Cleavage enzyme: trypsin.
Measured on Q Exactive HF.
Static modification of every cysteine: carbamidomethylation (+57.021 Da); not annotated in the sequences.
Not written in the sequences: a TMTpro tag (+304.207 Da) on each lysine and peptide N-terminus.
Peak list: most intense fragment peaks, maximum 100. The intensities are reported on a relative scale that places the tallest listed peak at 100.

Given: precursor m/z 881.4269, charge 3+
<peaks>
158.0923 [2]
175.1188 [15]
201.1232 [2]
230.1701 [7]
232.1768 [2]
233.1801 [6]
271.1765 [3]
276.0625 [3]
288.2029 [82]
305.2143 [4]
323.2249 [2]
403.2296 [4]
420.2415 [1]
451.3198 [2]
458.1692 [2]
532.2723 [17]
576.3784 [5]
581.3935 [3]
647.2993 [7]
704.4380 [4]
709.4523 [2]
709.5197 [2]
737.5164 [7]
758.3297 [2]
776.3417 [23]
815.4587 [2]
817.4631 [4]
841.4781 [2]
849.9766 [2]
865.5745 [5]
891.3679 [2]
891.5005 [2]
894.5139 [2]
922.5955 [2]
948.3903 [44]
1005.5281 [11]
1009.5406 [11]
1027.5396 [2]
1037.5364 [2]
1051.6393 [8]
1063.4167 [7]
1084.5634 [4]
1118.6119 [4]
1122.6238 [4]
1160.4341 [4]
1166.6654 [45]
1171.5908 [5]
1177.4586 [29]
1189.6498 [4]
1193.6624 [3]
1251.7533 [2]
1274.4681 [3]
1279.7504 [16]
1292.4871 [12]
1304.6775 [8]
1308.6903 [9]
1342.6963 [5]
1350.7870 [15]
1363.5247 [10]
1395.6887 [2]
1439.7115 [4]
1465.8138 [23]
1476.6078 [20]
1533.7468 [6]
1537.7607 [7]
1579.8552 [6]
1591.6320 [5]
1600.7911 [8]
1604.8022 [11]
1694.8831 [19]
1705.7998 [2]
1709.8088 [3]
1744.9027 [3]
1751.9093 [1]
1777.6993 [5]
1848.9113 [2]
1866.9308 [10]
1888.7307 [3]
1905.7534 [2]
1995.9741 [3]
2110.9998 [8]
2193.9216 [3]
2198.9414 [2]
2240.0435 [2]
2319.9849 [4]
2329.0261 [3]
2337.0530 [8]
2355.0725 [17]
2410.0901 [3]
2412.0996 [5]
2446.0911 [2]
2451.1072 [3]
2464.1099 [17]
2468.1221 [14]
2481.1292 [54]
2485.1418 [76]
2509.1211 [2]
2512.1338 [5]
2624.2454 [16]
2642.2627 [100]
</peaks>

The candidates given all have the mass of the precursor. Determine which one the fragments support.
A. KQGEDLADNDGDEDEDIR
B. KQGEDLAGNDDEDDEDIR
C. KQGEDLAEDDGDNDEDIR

KQGEDLADNDGDEDEDIR, labeled A.

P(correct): 99%
Matched peaks:
158.0923 y1-NH3
175.1188 y1
271.1765 y2-NH3
288.2029 y2
305.2143 tag ion
403.2296 y3
532.2723 y4
647.2993 y5
709.5197 a1
737.5164 b1
758.3297 y6-H2O
776.3417 y6
865.5745 b2
891.3679 y7
922.5955 b3
948.3903 y8
1051.6393 b4
1063.4167 y9
1160.4341 y10-NH3
1166.6654 b5
1177.4586 y10
1251.7533 a6
1274.4681 y11-H2O
1279.7504 b6
1292.4871 y11
1350.7870 b7
1363.5247 y12
1465.8138 b8
1476.6078 y13
1579.8552 b9
1591.6320 y14
1694.8831 b10
1751.9093 b11
1777.6993 y16
1848.9113 b12-H2O
1866.9308 b12
1888.7307 y17-NH3
1905.7534 y17
1995.9741 b13
2110.9998 b14
2240.0435 b15
2337.0530 b16-H2O
2355.0725 b16
2451.1072 b17-NH3
2642.2627 precursor